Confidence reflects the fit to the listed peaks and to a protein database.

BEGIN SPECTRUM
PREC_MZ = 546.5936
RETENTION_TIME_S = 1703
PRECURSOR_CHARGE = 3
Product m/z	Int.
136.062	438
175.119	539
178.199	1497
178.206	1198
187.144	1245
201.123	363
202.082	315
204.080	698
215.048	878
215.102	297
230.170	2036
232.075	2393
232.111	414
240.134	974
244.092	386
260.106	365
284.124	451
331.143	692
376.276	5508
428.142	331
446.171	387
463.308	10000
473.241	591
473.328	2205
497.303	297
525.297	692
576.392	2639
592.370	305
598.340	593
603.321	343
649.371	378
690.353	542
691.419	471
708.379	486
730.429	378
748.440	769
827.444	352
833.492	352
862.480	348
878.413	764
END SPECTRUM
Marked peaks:
y1	376.276
y2	463.308
y3	576.392
y4	691.419
y5	748.440
y6	862.480
b2	232.075
b3	331.143
b4	446.171
y5-H2O	730.429
a2	204.080
internal LS	201.123
internal SN	202.082
internal VD	215.102
internal C(cam)V-CO	232.111
internal NE	244.092
internal C(cam)V	260.106
intact tag	230.170
First choice: AC(cam)VDSNENGDLSK(tmt)
Conf.: high, 99%
Other contenders: -
Mods: carbamidomethylation on C2 and a TMT 6/10/11-plex tag on K13; Precursor mass error: +1.5 ppm; Intensity explained: 65%; Bonds covered: 9 of 12; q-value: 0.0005; Order taken from the database: A1-C2, S5-E7

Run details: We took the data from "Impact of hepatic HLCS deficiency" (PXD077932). The sample analysed here came from Mus musculus. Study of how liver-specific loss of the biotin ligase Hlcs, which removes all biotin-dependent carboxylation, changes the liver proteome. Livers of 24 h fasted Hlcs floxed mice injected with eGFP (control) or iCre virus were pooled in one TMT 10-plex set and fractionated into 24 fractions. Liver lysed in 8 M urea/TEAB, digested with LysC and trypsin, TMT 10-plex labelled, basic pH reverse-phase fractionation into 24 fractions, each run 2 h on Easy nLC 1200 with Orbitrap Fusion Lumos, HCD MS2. Conditions of this sample: run type: fraction series; material: liver; genotype: Hlcs floxed; time: 24 h fasted; tmt mix: eGFP-injected control and iCre-injected Hlcs liver knockout; fraction: 18. The digestion used trypsin. Spectra were acquired by HCD fragmentation; the instrument was Orbitrap Fusion Lumos.